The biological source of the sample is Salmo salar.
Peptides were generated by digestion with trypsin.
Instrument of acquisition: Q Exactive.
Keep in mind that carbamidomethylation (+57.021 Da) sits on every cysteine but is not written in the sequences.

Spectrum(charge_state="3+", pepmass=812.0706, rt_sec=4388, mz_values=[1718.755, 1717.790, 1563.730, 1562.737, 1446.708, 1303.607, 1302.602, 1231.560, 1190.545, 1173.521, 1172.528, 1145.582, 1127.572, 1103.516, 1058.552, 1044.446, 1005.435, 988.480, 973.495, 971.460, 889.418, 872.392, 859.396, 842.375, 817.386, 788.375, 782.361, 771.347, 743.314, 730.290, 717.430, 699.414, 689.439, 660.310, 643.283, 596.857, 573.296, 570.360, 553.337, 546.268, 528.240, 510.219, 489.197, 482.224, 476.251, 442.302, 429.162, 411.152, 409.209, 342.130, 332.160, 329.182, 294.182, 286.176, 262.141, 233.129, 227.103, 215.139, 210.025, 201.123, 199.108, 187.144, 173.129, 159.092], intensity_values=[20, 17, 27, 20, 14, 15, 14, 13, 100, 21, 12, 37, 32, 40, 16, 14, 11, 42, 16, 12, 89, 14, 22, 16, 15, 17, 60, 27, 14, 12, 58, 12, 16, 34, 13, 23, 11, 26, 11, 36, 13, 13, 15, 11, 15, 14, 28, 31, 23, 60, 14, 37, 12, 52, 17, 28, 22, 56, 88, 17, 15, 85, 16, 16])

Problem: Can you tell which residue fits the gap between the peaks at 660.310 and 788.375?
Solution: The gap amounts to 128.065; the matching residue is glutamine (Q) at residue mass 128.059.

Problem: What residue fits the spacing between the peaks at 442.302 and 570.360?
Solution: Difference 128.058, in line with glutamine (Q) (residue mass 128.059).

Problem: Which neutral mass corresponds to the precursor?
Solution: Applying (m/z − 1.00728) × 3 yields 2433.190 Da.

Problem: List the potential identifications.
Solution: KITVQFPEDSVSDVTQNHFDK
Posterior probability: 0.99

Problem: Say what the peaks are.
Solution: TV-28 internal 173.13; IT-28 internal 187.14; PE-28 internal 199.11; TV internal 201.12; IT internal 215.14; PE internal 227.10; y(2) 262.14; TVQ internal 329.18; PED internal 342.13; y(3) 409.21; PEDS internal 429.16; b(4) 442.30; TVQF internal 476.25; FPED internal 489.20; y(4) 546.27; b(5)-17 553.34; b(5) 570.36; b(10)^2 573.30; y(5)-17 643.28; y(5) 660.31; a(6) 689.44; b(6)-18 699.41; b(6) 717.43; y(6)-17 771.35; y(6) 788.38; y(15)^2 859.40; y(7)-17 872.39; y(7) 889.42; y(8)-17 971.46; y(8) 988.48; b(9) 1058.55; y(9) 1103.52; b(10)-18 1127.57; b(10) 1145.58; y(10)-18 1172.53; y(10)-17 1173.52; y(10) 1190.55; b(13) 1446.71